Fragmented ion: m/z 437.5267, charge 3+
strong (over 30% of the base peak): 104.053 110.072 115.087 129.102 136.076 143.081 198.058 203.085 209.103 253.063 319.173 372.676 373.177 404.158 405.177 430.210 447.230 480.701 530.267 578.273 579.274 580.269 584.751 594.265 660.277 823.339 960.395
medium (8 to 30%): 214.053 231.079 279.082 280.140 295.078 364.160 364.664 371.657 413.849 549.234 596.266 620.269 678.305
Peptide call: AAAHHYGAQC[Carbamidomethyl]D[Dehydrated]K
P(correct): 90%
Precursor mass error: -3.0 ppm; Intensity explained: 41%; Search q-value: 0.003; Observed mass: 1309.558 Da; Order taken from the database: G7-Q9, C10-K12
Peak annotations:
- H immonium, 110.072
- a2, 115.087
- y6, 660.277
- y7, 823.339
- y8, 960.395
- y8++, 480.701
- b2, 143.081
- Y immonium, 136.076
- y1-H2O, 129.102
- y3, 404.158
- y10++, 584.751
- y11++, 620.269
- y9++, 549.234
- y11+++, 413.849
- internal-AAH, 280.140

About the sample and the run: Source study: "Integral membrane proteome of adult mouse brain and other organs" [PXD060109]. Source organism: Mus musculus. Sample conditions: genotype: wild type; material: heart; extract: integral membrane fraction (carbonate-extracted); time: adult. Protein digestion was performed with trypsin.